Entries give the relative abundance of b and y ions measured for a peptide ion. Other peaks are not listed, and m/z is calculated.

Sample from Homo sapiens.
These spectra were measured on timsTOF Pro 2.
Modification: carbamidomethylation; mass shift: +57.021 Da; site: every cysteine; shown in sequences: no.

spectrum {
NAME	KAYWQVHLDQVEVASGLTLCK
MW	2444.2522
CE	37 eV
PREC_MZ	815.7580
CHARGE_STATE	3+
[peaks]
(307.143,999) (y2),
(363.203,229) (b3),
(420.228,208) (y3),
(457.238,104) (b7++),
(513.780,250) (b8++),
(521.275,500) (y4),
(539.284,343) (y10++),
(549.282,437) (b4),
(571.293,572) (b9++),
(634.359,114) (y5),
(635.322,833) (b10++),
(677.341,708) (b5),
(684.857,333) (b11++),
(691.381,541) (y6),
(749.378,645) (b12++),
(778.413,291) (y7),
(798.912,510) (b13++),
(835.433,208) (y15++),
(849.450,104) (y8),
(877.947,239) (b15++),
(884.967,416) (y16++),
(913.468,260) (b7),
(948.518,229) (y9),
(948.996,114) (y17++),
(1026.552,250) (b8),
(1042.036,489) (y18++),
(1077.561,406) (y10),
(1123.567,759) (y19++),
(1150.081,385) (b20++),
(1176.629,114) (y11),
(1269.637,104) (b10),
(1419.715,219) (y13)
}

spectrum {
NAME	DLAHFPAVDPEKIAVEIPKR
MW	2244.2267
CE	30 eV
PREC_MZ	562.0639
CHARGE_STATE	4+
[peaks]
(300.155,313) (b3),
(341.171,757) (b6++),
(376.690,303) (b7++),
(400.267,515) (y3),
(437.214,414) (b4),
(463.295,373) (y8++),
(483.738,131) (b9++),
(513.351,999) (y4),
(527.343,848) (y9++),
(532.264,262) (b10++),
(584.283,565) (b5),
(591.864,282) (y10++),
(640.390,605) (y11++),
(642.393,596) (y5),
(681.336,262) (b6),
(697.904,111) (y12++),
(741.462,404) (y6),
(752.373,494) (b7),
(812.499,596) (y7),
(831.483,605) (y15++),
(851.441,333) (b8),
(923.491,101) (b17++),
(925.583,323) (y8),
(966.468,282) (b9),
(1053.678,232) (y9),
(1182.720,343) (y10),
(1279.773,232) (y11),
(1320.658,121) (b12)
}

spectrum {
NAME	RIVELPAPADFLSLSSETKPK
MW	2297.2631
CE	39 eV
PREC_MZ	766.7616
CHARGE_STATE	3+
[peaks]
(244.166,411) (y2),
(372.261,346) (y3),
(438.769,532) (b8++),
(445.253,540) (y8++),
(474.287,282) (b9++),
(488.769,999) (y9++),
(498.303,370) (b4),
(531.801,902) (b10++),
(602.351,298) (y5),
(611.388,572) (b5),
(661.877,81) (b12++),
(689.383,81) (y6),
(708.440,89) (b6),
(776.415,443) (y7),
(779.477,193) (b7),
(889.499,475) (y8),
(947.567,459) (b9),
(976.531,97) (y9),
(1062.594,338) (b10),
(1089.615,330) (y10),
(1209.663,89) (b11),
(1236.683,81) (y11),
(1351.710,177) (y12),
(1519.800,306) (y14)
}

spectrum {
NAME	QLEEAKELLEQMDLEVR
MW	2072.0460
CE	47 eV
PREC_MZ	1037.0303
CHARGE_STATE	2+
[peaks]
(762.381,250) (y6),
(890.440,208) (y7),
(1019.483,562) (y8),
(1132.567,999) (y9),
(1311.679,479) (b11),
(1374.693,479) (y11)
}

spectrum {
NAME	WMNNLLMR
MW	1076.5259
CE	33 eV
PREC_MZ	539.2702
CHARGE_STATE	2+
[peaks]
(419.243,356) (y3),
(532.328,643) (y4),
(646.370,150) (y5),
(760.413,780) (y6),
(891.454,999) (y7)
}

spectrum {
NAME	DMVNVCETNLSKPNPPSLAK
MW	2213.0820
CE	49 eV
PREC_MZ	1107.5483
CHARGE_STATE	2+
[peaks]
(247.075,698) (b2),
(331.234,445) (y3),
(346.143,277) (b3),
(460.186,385) (b4),
(515.319,325) (y5),
(559.254,842) (b5),
(612.372,313) (y6),
(719.285,999) (b6),
(823.467,289) (y8),
(949.375,602) (b8),
(951.562,265) (y9),
(1038.594,421) (y10),
(1063.418,481) (b9),
(1176.502,120) (b10),
(1602.725,518) (b14),
(1655.842,566) (y15)
}

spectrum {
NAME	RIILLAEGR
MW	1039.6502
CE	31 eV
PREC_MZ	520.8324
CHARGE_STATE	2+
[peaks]
(232.140,181) (y2),
(383.277,500) (b3),
(432.220,258) (y4),
(496.361,551) (b4),
(545.304,198) (y5),
(609.445,999) (b5),
(658.388,517) (y6),
(680.482,887) (b6),
(771.472,672) (y7),
(809.524,301) (b7),
(884.556,542) (y8)
}

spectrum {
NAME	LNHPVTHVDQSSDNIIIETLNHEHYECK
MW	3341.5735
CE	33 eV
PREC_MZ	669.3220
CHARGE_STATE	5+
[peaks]
(307.143,366) (y2),
(365.193,490) (b3),
(400.214,526) (b7++),
(436.186,589) (y3),
(501.709,357) (y7++),
(507.262,776) (b9++),
(558.730,999) (y8++),
(561.314,401) (b5),
(571.291,107) (b10++),
(599.249,455) (y4),
(614.807,731) (b11++),
(615.272,214) (y9++),
(658.323,241) (b12++),
(662.362,214) (b6),
(665.796,214) (y10++),
(715.837,874) (b13++),
(730.317,812) (y11++),
(736.308,776) (y5),
(772.858,785) (b14++),
(786.859,731) (y12++),
(799.421,89) (b7),
(843.401,535) (y13++),
(865.351,624) (y6),
(1002.410,294) (y7),
(1116.453,535) (y8),
(1228.607,259) (b11),
(1229.537,366) (y9),
(1430.666,89) (b13),
(1459.627,98) (y11),
(1544.709,187) (b14)
}

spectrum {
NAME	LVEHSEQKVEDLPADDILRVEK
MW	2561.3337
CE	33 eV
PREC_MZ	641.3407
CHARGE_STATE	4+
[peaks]
(240.134,380) (b4++),
(322.708,353) (y5++),
(436.764,266) (y7++),
(476.248,140) (b8++),
(479.261,340) (b4),
(494.277,300) (y8++),
(525.783,146) (b9++),
(529.796,286) (y9++),
(531.325,153) (y4),
(566.293,320) (b5),
(578.322,999) (y10++),
(590.304,67) (b10++),
(634.864,333) (y11++),
(644.409,406) (y5),
(647.817,313) (b11++),
(692.378,393) (y12++),
(695.336,93) (b6),
(704.359,360) (b12++),
(756.899,293) (y13++),
(757.493,320) (y6),
(806.433,539) (y14++),
(823.394,213) (b7),
(845.918,340) (b15++),
(870.481,346) (y15++),
(872.520,353) (y7),
(903.431,280) (b16++),
(951.489,253) (b8),
(987.547,666) (y8),
(1058.584,240) (y9),
(1155.637,273) (y10),
(1179.600,146) (b10),
(1268.721,133) (y11),
(1294.627,326) (b11),
(1407.711,67) (b12),
(1611.859,153) (y14)
}